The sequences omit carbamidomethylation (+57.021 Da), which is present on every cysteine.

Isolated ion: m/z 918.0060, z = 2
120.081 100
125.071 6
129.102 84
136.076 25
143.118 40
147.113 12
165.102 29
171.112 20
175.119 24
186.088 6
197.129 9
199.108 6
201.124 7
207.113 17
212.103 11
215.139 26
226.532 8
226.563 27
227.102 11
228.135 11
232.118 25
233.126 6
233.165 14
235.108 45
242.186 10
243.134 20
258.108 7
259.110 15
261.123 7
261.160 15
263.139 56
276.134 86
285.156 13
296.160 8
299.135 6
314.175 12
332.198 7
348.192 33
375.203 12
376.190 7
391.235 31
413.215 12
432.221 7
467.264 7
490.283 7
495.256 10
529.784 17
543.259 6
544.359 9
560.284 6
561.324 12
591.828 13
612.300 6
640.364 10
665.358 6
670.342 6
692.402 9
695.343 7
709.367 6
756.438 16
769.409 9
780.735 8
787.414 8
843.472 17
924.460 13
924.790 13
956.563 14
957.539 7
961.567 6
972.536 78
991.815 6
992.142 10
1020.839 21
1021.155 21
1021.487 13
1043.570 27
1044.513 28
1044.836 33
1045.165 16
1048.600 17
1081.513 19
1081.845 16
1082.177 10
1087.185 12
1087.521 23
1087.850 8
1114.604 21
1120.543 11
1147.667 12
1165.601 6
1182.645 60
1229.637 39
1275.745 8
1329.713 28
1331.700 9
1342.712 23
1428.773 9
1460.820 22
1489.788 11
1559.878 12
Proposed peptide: FQVGQQVSGIVTSIKPF
Confidence: confident, 99%
PTMs: none; Elemental formula: C85H135N21O24; Error: -0.8 ppm; Explained intensity: 26%; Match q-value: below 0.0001; Protein match: (E)-4-hydroxy-3-methyl-but-2-enyl pyrophosphate reductase (Ferpe_1885, H9UEJ1); Location: 584-600; Taxon: Fervidobacterium pennivorans; Neutral mass: 1833.997 Da; Order not fixed by the main ion series: F1-Q2, G9-V11, T12-S13, P16-F17
Fragment ions: 120.081 imm F, 276.134 b2, 263.139 y2, 391.235 y3, 1460.820 y14, 1048.600 y10, 259.110 b2-NH3, 285.156 internal QVG, 413.215 internal QVGQ, 1559.878 y15, 1147.667 y11, 375.203 b3, 769.409 b7-H2O, 692.402 y6, 1331.700 b13, 1275.745 y12, 787.414 b7, 432.221 b4, 560.284 b5, 961.567 y9, 670.342 b6-H2O, 543.259 b5-NH3

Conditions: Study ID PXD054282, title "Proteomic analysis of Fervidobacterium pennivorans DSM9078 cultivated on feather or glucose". The sample was prepared from Fervidobacterium pennivorans DSM 9078. Recorded for this sample: strain: DSM 9078; genome: CP003260. The digesting enzyme was trypsin. The mass spectrometer used for acquisition was Orbitrap Exploris 480.